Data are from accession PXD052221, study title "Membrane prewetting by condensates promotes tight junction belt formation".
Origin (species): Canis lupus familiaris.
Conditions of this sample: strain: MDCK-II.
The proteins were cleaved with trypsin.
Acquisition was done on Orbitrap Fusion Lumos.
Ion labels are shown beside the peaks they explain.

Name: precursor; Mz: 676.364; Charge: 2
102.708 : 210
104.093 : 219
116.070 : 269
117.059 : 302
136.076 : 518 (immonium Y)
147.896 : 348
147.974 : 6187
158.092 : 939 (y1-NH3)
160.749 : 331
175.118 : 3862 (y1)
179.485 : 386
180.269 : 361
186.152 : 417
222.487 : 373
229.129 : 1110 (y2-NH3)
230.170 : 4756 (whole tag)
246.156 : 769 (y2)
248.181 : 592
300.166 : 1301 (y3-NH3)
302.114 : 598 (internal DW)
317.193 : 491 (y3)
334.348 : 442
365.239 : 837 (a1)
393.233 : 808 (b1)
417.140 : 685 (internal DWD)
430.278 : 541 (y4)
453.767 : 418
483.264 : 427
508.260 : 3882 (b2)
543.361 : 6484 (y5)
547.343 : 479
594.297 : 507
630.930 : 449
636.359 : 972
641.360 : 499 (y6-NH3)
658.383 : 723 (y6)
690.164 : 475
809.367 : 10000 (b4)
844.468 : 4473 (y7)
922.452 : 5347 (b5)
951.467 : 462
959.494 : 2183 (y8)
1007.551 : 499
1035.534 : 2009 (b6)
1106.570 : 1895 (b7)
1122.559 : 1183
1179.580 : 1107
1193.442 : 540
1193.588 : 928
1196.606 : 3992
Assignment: [TMT6plex]-YDWDLLAAR (confidence 99%)
Elemental formula: C60[13C]4H95N14[15N]O17; Calculated mass: 1350.7135 Da; Intensity explained: 71%; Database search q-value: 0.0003; Protein: 116 kDa U5 small nuclear ribonucleoprotein component (EFTUD2, A0A8C0SJI6)